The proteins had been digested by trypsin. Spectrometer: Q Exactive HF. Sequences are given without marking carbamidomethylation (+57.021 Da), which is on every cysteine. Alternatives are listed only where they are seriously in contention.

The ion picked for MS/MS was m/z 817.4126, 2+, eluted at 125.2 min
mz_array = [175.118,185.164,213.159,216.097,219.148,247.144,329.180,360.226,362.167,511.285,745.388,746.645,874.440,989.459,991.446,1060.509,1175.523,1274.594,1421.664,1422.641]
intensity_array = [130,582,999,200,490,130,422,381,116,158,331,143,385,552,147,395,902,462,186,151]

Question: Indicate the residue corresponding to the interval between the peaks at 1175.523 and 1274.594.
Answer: Gap 99.071: valine (V), residue mass 99.068.

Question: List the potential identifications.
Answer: VLFVDADETNGNLAR [confident, 99%]

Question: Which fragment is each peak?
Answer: 213.159 b2; 1175.523 y11; 185.164 a2; 989.459 y9; 219.148 int FV-CO; 1274.594 y12; 874.440 y8; 360.226 b3; 745.388 y7; 216.097 int TN; 1421.664 y13; 247.144 int FV; 175.118 y1; 362.167 int FVD

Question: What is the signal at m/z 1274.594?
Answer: m/z 1274.594 is identified as y12, representing the last 12 residues (VDADETNGNLAR), charge 1+.

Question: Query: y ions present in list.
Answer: y1, y7, y8, y9, y11, y12 and y13.

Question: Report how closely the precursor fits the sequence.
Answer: Theory gives m/z 817.4127; the error is then -0.1 ppm.

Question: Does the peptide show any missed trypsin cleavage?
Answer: It has none.